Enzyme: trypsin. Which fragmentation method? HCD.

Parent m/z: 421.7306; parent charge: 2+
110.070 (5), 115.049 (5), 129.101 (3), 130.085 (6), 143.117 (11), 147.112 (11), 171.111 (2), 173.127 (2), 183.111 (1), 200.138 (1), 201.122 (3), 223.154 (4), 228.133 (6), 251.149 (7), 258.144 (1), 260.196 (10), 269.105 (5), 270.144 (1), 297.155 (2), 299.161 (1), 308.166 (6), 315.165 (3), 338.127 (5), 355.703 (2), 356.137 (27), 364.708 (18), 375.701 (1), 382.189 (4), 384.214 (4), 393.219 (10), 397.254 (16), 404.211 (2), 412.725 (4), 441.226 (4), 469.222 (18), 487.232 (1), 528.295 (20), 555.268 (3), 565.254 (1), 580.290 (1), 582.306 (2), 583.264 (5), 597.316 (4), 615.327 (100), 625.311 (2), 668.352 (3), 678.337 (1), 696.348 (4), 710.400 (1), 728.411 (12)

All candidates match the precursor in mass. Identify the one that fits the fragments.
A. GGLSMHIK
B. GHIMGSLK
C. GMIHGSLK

GGLSMHIK, candidate A. The counts of b and y ions that match are 14 for A, 6 for B and 5 for C.

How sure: 99%
Fragment ions: 615.327: y_5; 356.137: SMH internal; 528.295: y_4; 364.708: y_6²⁺; 469.222: LSMH internal; 397.254: y_3; 728.411: y_6; 143.117: GL-CO internal; 147.112: y_1; 393.219: y_7²⁺; 260.196: y_2; 251.149: HI internal; 228.133: b_3; 308.166: y_5²⁺; 130.085: y_1-NH3; 110.070: immonium H; 269.105: MH internal; 583.264: b_6; 115.049: b_2; 338.127: SMH-H2O internal; 384.214: y_7-H2O²⁺; 412.725: prec-H2O²⁺; 382.189: MHI internal; 597.316: y_5-H2O; 696.348: b_7; 223.154: HI-CO internal; 555.268: a_6; 129.101: y_1-H2O; 315.165: b_4; 201.122: LS internal; 668.352: a_7; 173.127: LS-CO internal; 355.703: y_6-H2O²⁺; 171.111: GL internal; 297.155: b_4-H2O; 183.111: LS-H2O internal; 565.254: b_6-H2O; 710.400: y_6-H2O; 258.144: GLS internal; 299.161: y_5-H2O²⁺; 678.337: b_7-H2O; 200.138: a_3